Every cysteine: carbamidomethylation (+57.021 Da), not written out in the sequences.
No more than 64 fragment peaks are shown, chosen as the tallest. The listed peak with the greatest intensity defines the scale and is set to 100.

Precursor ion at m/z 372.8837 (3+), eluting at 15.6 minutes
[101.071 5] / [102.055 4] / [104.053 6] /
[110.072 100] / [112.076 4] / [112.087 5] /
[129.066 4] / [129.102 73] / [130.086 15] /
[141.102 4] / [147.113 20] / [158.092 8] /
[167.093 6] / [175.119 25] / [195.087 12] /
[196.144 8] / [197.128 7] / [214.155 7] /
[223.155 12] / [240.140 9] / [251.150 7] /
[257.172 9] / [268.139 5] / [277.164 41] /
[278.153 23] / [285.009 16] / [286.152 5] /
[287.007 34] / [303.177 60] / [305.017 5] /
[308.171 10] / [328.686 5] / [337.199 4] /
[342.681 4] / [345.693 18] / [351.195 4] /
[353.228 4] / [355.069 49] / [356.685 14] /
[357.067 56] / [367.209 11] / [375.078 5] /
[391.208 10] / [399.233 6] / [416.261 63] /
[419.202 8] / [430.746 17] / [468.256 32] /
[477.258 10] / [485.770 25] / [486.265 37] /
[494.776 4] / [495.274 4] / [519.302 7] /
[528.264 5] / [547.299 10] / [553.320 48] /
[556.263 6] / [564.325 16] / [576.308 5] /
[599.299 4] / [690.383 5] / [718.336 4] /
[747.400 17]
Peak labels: y1 at 175.12; y3 at 303.18; y4 at 416.26; y5 at 553.32; y5++ at 277.16; y6 at 690.38; y6++ at 345.69; y7 at 747.40; y8++ at 430.75; y9++ at 494.78; b5 at 564.33; b6++ at 351.20; y1-NH3 at 158.09; y3-NH3 at 286.15; y4-NH3 at 399.23; y9-NH3++ at 486.27; b5-NH3 at 547.30; b6-NH3++ at 342.68; parent-NH3+++ at 367.21; int GA at 129.07; int GH-CO at 167.09; int GH at 195.09; int HI-CO at 223.16; int HI at 251.15; int LGH at 308.17; Imm-Q at 101.07; Imm-H at 110.07; Imm-R-NH3 at 112.09; y9++ isotope at 495.27
Likeliest peptide: KQLGHHIGAR (confident)
Modifications: none
Chemical formula: C48H81N19O12
Calculated monoisotopic mass: 1115.6312 Da
Precursor error: -1.7 ppm
Matched intensity: 53%
From protein: Nebulin (Neb, A0A571BF58)
Species: Mus musculus
Measured neutral mass: 1115.629 Da

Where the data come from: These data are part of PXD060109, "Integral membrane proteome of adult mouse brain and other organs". The sample was sourced from Mus musculus. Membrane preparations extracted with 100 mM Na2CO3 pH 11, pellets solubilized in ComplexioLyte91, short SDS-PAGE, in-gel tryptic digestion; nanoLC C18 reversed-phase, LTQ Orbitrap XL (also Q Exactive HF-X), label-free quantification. Recorded for this sample: genotype: wild type; material: skeletal muscle; extract: integral membrane fraction (carbonate-extracted); time: adult. The proteins were cleaved with trypsin.